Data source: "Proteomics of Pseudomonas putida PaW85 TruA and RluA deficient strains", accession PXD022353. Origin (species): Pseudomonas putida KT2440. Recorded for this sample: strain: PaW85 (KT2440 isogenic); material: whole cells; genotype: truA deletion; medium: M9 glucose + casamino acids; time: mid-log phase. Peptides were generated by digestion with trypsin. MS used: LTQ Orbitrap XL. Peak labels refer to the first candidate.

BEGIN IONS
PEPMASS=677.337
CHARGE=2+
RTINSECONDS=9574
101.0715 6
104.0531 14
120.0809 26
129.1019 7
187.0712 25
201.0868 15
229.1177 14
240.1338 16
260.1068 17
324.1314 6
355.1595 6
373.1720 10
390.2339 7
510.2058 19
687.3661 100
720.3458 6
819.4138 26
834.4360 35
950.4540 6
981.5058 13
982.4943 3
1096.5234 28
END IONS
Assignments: F immonium = 120.0809; y1-H2O = 129.1019; internal-AE = 201.0868; internal-ID = 229.1177; b3-H2O = 240.1338; b4-H2O = 355.1595; b4 = 373.1720; y4 = 390.2339; y7 = 687.3661; y8 = 834.4360; y9 = 981.5058; y10 = 1096.5234
Top candidate: GSIDFFPAEGVSK, probability 90%
Mods: none | Matched intensity: 69% | Bonds covered: 5 of 12 | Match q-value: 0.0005 | Protein match: Uncharacterized protein (PP_1795, Q88LY1) | Order not shown by the fragments: G1-I3, P7-E9, G10-K13
Probable co-eluting peptide: ADHWPLVMQAEG (2+, m/z 677.32): b2 = 187.0712; b3 = 324.1314; b4 = 510.2058; b6 = 720.3458; b7 = 819.4138; b8 = 950.4540